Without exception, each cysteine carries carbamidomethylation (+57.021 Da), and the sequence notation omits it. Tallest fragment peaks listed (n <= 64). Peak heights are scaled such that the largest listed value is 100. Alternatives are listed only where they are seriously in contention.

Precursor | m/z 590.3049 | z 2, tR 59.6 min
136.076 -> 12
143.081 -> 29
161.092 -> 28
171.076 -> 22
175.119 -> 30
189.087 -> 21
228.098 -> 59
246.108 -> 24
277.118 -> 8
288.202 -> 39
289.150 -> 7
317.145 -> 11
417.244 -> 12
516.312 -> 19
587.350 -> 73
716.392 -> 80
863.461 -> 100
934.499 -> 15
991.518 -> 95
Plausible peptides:
#1 STGAFEAVELR, probability 0.99
Modifications: none
Mass error: +1.8 ppm
Explained intensity: 94%
Cleavages seen: 9 of 10
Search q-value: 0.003
Matched peaks:
136.076 -> 12 unassigned
143.081 -> 29 unassigned
161.092 -> 28 a(2)
171.076 -> 22 b(2)-H2O
175.119 -> 30 y(1)
189.087 -> 21 b(2)
228.098 -> 59 b(3)-H2O
246.108 -> 24 b(3)
277.118 -> 8 FE internal
288.202 -> 39 y(2)
289.150 -> 7 a(4)
317.145 -> 11 b(4)
417.244 -> 12 y(3)
516.312 -> 19 y(4)
587.350 -> 73 y(5)
716.392 -> 80 y(6)
863.461 -> 100 y(7)
934.499 -> 15 y(8)
991.518 -> 95 y(9)

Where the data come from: Protein cleavage by trypsin. Note that the instrument was Q Exactive.